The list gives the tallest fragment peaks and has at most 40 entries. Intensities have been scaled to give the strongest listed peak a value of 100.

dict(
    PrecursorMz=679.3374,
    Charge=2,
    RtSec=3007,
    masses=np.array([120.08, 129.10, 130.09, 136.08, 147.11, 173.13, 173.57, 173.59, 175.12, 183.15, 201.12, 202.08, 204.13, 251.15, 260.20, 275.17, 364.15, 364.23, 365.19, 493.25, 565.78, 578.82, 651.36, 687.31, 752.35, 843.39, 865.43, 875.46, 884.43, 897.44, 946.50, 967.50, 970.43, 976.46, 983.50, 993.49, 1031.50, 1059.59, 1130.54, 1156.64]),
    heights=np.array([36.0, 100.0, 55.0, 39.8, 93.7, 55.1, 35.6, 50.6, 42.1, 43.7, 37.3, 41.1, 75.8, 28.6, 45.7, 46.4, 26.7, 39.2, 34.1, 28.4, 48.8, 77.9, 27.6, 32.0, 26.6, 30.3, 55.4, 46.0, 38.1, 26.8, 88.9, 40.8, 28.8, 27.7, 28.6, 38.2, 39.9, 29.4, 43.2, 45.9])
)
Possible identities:
1) GAVHQLC[Methylthio]QSLAGK - secure, 99%
Mods: methylthio (MMTS) blocking on C7; Chemical formula: C56H96N18O17S2; Theoretical neutral mass: 1356.6642 Da; Error: -2.9 ppm; Bonds covered: 8 of 12; Species: Mus musculus
Peak assignments: 147.11 -> y1+ | 204.13 -> y2+ | 275.17 -> y3+ | 752.35 -> y7+ | 865.43 -> y8+ | 993.49 -> y9+ | 1130.54 -> y10+ | 565.78 -> y10++ | 365.19 -> b4+ | 493.25 -> b5+ | 970.43 -> b9+ | 129.10 -> y1-H2O+ | 130.09 -> y1-NH3+ | 976.46 -> y9-NH3+

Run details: Sampled organism(s): Mus musculus. Recorded for this sample: material: lacrimal gland; strain: BALB/c; health: healthy control; time: 38 weeks of age; extract: urea lysate, S-Trap tryptic digest. Protein cleavage by trypsin. Fragment spectra were generated by HCD and measured on Orbitrap Fusion ETD.